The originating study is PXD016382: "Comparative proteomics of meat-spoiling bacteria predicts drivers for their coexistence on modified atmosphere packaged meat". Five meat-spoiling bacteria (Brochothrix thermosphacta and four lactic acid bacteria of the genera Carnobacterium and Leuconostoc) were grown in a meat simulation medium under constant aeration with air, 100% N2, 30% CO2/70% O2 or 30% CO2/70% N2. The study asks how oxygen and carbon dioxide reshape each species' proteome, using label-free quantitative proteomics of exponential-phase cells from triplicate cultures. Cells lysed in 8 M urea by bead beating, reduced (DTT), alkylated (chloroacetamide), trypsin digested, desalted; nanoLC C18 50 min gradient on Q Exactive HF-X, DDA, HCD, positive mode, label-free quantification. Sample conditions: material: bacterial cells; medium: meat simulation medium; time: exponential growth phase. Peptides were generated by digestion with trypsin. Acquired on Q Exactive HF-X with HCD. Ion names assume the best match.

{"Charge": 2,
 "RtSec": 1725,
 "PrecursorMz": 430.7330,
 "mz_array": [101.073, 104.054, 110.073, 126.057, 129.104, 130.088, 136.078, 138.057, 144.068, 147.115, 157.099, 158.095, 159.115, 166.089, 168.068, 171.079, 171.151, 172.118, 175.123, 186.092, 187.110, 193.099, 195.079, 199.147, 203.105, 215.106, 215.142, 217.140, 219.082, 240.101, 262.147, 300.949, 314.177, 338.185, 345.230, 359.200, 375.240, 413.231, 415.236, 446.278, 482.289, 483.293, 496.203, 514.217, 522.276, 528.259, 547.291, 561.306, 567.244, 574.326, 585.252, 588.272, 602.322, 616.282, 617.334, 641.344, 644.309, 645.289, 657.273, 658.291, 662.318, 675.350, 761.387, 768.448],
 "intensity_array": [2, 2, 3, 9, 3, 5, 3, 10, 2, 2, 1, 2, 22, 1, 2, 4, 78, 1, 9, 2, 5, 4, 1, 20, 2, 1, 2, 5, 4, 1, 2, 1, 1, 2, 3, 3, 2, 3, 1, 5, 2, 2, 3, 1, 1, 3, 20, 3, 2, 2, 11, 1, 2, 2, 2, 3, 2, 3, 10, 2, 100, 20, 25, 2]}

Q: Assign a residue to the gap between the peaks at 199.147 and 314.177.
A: Peak-to-peak difference 115.030; matches aspartate (D), residue mass 115.027.

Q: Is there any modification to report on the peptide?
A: No.

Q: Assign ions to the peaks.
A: y1 175.123 | y3 345.230 | y5 547.291 | y6 662.318 | y7 761.387 | b2 199.147 | b3 314.177 | y1-NH3 158.095 | y4-NH3 415.236 | y6-H2O 644.309 | y6-NH3 645.289 | a2 171.151 | int. VD 215.106

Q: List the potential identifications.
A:
  VVDDSGLR, good, 95%
Probable co-eluting peptide: SVNDALSR [z=2] - b2 187.110 | y3 375.240 | y4 446.278 | y5 561.306 | y6 675.350